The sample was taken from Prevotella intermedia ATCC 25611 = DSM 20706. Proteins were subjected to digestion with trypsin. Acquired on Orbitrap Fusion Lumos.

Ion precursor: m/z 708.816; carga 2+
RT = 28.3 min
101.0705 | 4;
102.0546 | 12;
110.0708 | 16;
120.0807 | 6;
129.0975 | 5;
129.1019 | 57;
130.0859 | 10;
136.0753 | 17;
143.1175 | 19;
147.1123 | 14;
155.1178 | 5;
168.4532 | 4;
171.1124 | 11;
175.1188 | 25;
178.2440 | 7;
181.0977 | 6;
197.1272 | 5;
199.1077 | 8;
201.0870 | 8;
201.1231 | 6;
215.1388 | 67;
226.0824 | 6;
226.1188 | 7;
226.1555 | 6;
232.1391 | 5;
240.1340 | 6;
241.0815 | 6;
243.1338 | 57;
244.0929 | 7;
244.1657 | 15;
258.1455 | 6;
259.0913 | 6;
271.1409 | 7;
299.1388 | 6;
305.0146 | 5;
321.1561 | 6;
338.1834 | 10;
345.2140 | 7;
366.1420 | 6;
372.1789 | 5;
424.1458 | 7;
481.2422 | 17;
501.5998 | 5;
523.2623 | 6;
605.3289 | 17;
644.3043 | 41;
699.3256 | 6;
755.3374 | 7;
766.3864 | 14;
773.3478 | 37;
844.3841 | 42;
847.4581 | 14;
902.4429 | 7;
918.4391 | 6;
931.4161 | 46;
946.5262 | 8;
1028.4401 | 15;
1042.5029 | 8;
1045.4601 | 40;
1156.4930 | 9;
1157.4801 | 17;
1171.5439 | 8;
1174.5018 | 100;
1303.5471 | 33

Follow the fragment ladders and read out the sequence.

Precursor: m/z 708.816; charge: 2+; neutral mass: 1415.617 Da.

With water plus a proton (19.018) as the starting point, the y ladder from the C-terminus reads:
y1 175.1188: +156.1010 = R
y2 338.1834: +163.0646 = Y
y3 481.2422: +143.0588 = E(+14.02)
y4 644.3043: +163.0621 = Y
y5 773.3478: +129.0435 = E
y6 844.3841: +71.0363 = A
y7 931.4161: +87.0320 = S
y8 1045.4601: +114.0440 = N
y9 1174.5018: +129.0417 = E
y10 1303.5471: +129.0453 = E
Step from the final y ion to the whole peptide (MH+): 113.08 = L/I

In the b series, reading runs from the N-terminus and begins at a proton (1.007):
b2 243.1338: +242.1265 = a gap that fits E + L/I, or K + N (order open)
b3 372.1789: +129.0451 = E

The matched peptide reads IEENSAEYE(+14.02)YR and has a calculated mass of 1415.620 Da. The steps do not tell L from I, so the letters chosen there are not shown by the ladders.

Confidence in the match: 90%
Marked peaks: y1 at 175.1188; y2 at 338.1834; y3 at 481.2422; y4 at 644.3043; y5 at 773.3478; y6 at 844.3841; y7 at 931.4161; y8 at 1045.4601; y9 at 1174.5018; y10 at 1303.5471; b2 at 243.1338; b3 at 372.1789; y2-17 at 321.1561; y5-18 at 755.3374; y8-17 at 1028.4401; y9-18 at 1156.4930; y9-17 at 1157.4801; a2 at 215.1388; internal-AE at 201.0870; internal-EN-18 at 226.0824; internal-EE-18 at 241.0815; internal-EN at 244.0929; internal-EE at 259.0913; imm E at 102.0546; imm Y at 136.0753